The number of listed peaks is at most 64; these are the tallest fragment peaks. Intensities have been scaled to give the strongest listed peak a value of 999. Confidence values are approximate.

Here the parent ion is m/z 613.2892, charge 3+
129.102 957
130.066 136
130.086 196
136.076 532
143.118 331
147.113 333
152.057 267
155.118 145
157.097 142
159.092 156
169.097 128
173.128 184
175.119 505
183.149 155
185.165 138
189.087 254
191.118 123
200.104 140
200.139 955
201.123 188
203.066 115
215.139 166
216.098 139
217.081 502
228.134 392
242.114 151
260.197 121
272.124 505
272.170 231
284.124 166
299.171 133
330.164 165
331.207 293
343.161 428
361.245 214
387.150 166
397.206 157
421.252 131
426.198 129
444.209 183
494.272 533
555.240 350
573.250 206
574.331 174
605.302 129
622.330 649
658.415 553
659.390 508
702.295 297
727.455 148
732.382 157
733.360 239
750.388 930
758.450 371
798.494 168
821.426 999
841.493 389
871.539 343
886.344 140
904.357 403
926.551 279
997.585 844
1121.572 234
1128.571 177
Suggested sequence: [Carbamidomethyl]-VDATEESDLAQQYGVR, high, 85%
PTMs: carbamidomethylation on the N-terminus | Calculated monoisotopic mass: 1836.8490 Da | Bonds covered: 13 of 15 | Protein: Protein disulfide-isomerase (P4hb, P09103) | Organism: Mus musculus | Observed mass: 1836.846 Da
Ion assignments:
129.102 957 a(1)
130.066 136 ?
130.086 196 ?
136.076 532 imm. Y
143.118 331 ?
147.113 333 ?
152.057 267 ?
155.118 145 ?
157.097 142 b(1)
159.092 156 ?
169.097 128 ?
173.128 184 ?
175.119 505 y(1)
183.149 155 ?
185.165 138 ?
189.087 254 internal-ES-CO
191.118 123 ?
200.104 140 internal-AQ
200.139 955 ?
201.123 188 ?
203.066 115 internal-SD
215.139 166 ?
216.098 139 ?
217.081 502 internal-ES
228.134 392 ?
242.114 151 ?
260.197 121 ?
272.124 505 b(2)
272.170 231 ?
284.124 166 ?
299.171 133 ?
330.164 165 ?
331.207 293 y(3)
343.161 428 b(3)
361.245 214 ?
387.150 166 ?
397.206 157 ?
421.252 131 ?
426.198 129 b(4)-H2O
444.209 183 b(4)
494.272 533 y(4)
555.240 350 b(5)-H2O
573.250 206 b(5)
574.331 174 ?
605.302 129 y(5)-NH3
622.330 649 y(5)
658.415 553 ?
659.390 508 ?
702.295 297 b(6)
727.455 148 ?
732.382 157 ?
733.360 239 y(6)-NH3
750.388 930 y(6)
758.450 371 ?
798.494 168 ?
821.426 999 y(7)
841.493 389 ?
871.539 343 ?
886.344 140 b(8)-H2O
904.357 403 b(8)
926.551 279 ?
997.585 844 ?
1121.572 234 ?
1128.571 177 ?

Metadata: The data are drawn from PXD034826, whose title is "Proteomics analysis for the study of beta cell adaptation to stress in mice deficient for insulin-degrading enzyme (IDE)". This sample is of Mus musculus origin. Sample conditions: strain: NOD; material: pancreatic islets. Cleaved with trypsin. MS used: timsTOF. These are deconvoluted peaks, so an ion of higher charge, the precursor included, can appear at its 1+ m/z.